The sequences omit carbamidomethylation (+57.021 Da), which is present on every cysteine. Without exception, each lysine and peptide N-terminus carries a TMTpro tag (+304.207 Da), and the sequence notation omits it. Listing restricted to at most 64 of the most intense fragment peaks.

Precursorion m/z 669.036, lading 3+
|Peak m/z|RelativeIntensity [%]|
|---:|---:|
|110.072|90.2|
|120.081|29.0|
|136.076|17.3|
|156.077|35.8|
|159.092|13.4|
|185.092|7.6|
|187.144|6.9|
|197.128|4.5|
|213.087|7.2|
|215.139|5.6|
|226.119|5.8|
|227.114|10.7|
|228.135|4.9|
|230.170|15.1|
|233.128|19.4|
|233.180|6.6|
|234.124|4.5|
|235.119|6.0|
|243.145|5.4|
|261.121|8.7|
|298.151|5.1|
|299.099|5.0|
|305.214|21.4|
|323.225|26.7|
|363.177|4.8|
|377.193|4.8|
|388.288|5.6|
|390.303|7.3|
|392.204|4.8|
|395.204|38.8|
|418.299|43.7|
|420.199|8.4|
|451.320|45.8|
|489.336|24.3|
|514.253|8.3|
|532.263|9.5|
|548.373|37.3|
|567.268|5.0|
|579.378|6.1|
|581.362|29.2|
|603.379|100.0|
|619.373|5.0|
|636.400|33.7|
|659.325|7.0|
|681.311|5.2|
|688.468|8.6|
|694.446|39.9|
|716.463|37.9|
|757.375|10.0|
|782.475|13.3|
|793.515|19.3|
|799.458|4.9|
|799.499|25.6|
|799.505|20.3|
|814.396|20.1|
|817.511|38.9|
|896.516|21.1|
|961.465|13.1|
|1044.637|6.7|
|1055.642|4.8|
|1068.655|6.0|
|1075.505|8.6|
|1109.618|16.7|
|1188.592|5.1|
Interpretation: LANITLNFGPQHPAAH (prob. 99%)
PTMs: only the fixed ones
Molecular formula: C85[13C]7H142N24[15N]2O24
Theoretical neutral mass: 2004.0866 Da
Explained intensity: 57%
Backbone bonds with an ion: 14 of 15
Species: Python bivittatus
Cleavage: one end was not made by the enzyme
Peak assignments:
  603.379 b3
  110.072 imm(H)
  418.299 b1
  817.511 b5
  395.204 y4
  716.463 b4
  156.077 y1
  120.081 imm(F)
  799.499 b5-H2O
  489.336 b2
  305.214 cleaved tag
  814.396 y8
  961.465 y9
  227.114 y2
  757.375 y7
  532.263 y5
  1075.505 y10
  688.468 a4
  420.199 int(GPQH)
  390.303 a1
  187.144 int(IT-CO)
  1044.637 b7
  235.119 int(HP)
  226.119 int(PQ)
  215.139 int(IT)
  1188.592 y11
  298.151 y3
  228.135 int(NI)
  363.177 int(PQH)
  377.193 y4-H2O
  197.128 int(IT-H2O)

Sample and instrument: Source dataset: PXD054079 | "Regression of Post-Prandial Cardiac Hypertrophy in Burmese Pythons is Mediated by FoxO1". The sample analysed here came from Python bivittatus. Recorded for this sample: material: heart ventricle tissue; mixed: pooled feeding timepoints (TMT multiplex). Digest: trypsin. Measured on Q Exactive HF-X. Note that fragments of known charge are reported as if singly charged.